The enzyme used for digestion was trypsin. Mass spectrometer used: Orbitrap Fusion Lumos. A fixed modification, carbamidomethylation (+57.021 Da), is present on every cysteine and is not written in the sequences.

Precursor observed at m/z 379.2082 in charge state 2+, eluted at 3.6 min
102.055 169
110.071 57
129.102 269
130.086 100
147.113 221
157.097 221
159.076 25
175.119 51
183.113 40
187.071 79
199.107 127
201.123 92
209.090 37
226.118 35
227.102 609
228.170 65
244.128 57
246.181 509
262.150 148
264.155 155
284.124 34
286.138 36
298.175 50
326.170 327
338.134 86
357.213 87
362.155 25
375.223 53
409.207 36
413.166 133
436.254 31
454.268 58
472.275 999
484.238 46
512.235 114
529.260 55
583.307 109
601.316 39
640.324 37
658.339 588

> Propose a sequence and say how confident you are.
VGEPEVK (0.99)

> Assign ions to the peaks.
102.06 imm. E; 129.10 a2; 130.09 y1-NH3; 147.11 y1; 157.10 b2; 159.08 int GE-CO; 187.07 int GE; 199.11 int EP-CO; 209.09 int EP-H2O; 227.10 int EP; 228.17 y2-H2O; 246.18 y2; 284.12 int GEP; 286.14 b3; 326.17 int PEV; 357.21 y3-H2O; 375.22 y3; 413.17 int GEPE; 454.27 y4-H2O; 472.28 y4; 484.24 a5; 512.24 b5; 583.31 y5-H2O; 601.32 y5; 640.32 y6-H2O; 658.34 y6

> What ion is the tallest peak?
m/z 472.275 is y4: the last 4 residues (PEVK), charge 1+.